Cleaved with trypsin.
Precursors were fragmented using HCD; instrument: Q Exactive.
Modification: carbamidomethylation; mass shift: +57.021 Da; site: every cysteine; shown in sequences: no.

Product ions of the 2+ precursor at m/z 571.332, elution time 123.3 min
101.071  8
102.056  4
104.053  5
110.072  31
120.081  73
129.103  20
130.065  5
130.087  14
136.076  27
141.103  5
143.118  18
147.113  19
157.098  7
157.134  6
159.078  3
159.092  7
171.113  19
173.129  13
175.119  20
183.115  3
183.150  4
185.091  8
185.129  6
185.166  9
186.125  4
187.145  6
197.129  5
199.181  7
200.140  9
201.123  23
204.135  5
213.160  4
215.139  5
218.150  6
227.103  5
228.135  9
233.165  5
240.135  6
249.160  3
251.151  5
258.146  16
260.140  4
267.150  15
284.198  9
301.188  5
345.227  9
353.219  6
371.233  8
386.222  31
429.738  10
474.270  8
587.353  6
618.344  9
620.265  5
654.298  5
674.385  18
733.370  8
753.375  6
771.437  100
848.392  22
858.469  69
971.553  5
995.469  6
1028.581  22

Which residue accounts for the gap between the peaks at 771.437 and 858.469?
The separation is 87.032, consistent with serine (S) at residue mass 87.032.

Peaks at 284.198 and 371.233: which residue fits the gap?
It works out to 87.035, which fits serine (S) (residue mass 87.032).

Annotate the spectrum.
771.437 -> y7+, 858.469 -> y8+, 386.222 -> y7++, 201.123 -> internal IS, 1028.581 -> y10+, 175.119 -> y1+, 171.113 -> b2+, 143.118 -> a2+, 674.385 -> y6+, 258.146 -> internal GIS, 173.129 -> internal IS-CO, 429.738 -> y8++, 284.198 -> b3+, 345.227 -> y3+, 371.233 -> b4+, 474.270 -> y4+, 185.091 -> internal SP, 157.098 -> internal SP-CO, 353.219 -> b4-H2O+, 240.135 -> internal GIS-H2O, 587.353 -> y5+, 971.553 -> y9+, 102.056 -> E immonium, 183.115 -> internal IS-H2O

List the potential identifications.
LGISPSLEGLR, 99%